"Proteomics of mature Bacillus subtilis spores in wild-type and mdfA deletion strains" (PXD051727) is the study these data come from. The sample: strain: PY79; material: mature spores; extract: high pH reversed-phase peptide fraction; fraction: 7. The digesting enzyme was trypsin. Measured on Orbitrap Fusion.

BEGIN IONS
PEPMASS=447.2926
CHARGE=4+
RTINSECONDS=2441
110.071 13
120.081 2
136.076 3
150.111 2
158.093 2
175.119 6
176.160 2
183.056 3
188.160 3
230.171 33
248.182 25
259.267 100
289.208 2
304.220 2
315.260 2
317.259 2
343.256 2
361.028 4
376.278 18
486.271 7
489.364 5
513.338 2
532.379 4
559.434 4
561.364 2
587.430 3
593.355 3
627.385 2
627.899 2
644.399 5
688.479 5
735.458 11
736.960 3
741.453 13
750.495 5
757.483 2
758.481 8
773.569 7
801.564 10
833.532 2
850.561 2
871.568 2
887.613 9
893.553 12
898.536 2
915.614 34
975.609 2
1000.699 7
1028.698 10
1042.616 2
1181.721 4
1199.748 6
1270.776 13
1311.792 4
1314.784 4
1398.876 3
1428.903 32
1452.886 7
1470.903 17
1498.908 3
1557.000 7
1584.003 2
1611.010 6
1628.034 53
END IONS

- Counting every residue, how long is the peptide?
  9 amino acid residues.

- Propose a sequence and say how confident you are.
  1. [TMT6plex]-K[TMT6plex]TLNLPERK[TMT6plex], probability 0.99

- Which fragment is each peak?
  230.171: whole tag | 376.278: y1 | 532.379: y2 | 559.434: a1 | 587.430: b1 | 627.899: b7²⁺ | 644.399: y3-NH3 | 688.479: b2 | 741.453: y4-NH3 | 758.481: y4 | 773.569: a3 | 801.564: b3 | 871.568: y5 | 887.613: a4 | 915.614: b4 | 1000.699: a5 | 1028.698: b5 | 1181.721: y8-H2O | 1199.748: y8

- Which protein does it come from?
  Multidrug-efflux transporter 2 regulator (bltR, P39842), residues 141 to 149.

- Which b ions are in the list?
  b1, b2, b3, b4, b5 and b7.

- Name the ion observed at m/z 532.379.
  The peak at m/z 532.379 is assigned to y2, which represents the last 2 residues (RK), charge 1+.